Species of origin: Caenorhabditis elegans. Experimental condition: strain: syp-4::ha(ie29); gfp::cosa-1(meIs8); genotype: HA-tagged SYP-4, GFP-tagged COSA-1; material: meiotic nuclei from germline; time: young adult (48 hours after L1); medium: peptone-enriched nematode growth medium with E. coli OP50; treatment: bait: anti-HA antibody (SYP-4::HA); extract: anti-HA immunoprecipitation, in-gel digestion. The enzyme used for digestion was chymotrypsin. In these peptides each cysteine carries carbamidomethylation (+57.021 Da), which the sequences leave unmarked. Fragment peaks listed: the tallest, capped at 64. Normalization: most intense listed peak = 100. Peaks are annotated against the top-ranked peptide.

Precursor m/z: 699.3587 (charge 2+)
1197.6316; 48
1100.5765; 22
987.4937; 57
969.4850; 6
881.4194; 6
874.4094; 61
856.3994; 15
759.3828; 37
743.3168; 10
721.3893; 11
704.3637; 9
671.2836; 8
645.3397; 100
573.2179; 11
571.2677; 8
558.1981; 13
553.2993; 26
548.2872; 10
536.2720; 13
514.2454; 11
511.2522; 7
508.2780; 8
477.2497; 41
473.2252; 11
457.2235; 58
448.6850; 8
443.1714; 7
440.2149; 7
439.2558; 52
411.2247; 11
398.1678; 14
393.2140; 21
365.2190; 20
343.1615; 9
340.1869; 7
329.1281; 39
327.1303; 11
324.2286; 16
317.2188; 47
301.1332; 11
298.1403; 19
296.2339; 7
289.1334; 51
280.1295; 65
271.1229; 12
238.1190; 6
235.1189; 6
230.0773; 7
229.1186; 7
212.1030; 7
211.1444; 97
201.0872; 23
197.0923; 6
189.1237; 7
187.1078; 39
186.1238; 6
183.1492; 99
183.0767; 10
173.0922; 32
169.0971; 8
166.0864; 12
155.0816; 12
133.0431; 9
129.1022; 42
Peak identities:
189.1237 y2
317.2188 y3
477.2497 y4
548.2872 y5
645.3397 y6
759.3828 y7
874.4094 y8
987.4937 y9
1100.5765 y10
1197.6316 y11
201.0872 b2
298.1403 b3
411.2247 b4
856.3994 y8-18
969.4850 y9-18
183.0767 b2-18
280.1295 b3-18
393.2140 b4-18
173.0922 a2
169.0971 int. AP
183.1492 int. PL-28
186.1238 int. KG
211.1444 int. PL
212.1030 int. NP
229.1186 int. ID
230.0773 int. DN
289.1334 int. CK
324.2286 int. PLI
327.1303 int. DNP
329.1281 int. PAC
343.1615 int. IDN
398.1678 int. DNPA
439.2558 int. PLID
440.2149 int. IDNP
443.1714 int. NPAC
457.2235 int. PACK
514.2454 int. PACKG
553.2993 int. PLIDN
133.0431 immonium C(cam)
Proposed peptide: EAPLIDNPACKGL
Certainty: 99%
Other possibilities: n/a
PTMs: only the fixed ones
Formula: C60H100N16O20S
Calculated monoisotopic mass: 1396.7021 Da
Matched intensity: 79%
Cleavages seen: 10 of 12
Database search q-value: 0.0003
Source protein: Calnexin (cnx-1, P34652)
Organism: Caenorhabditis elegans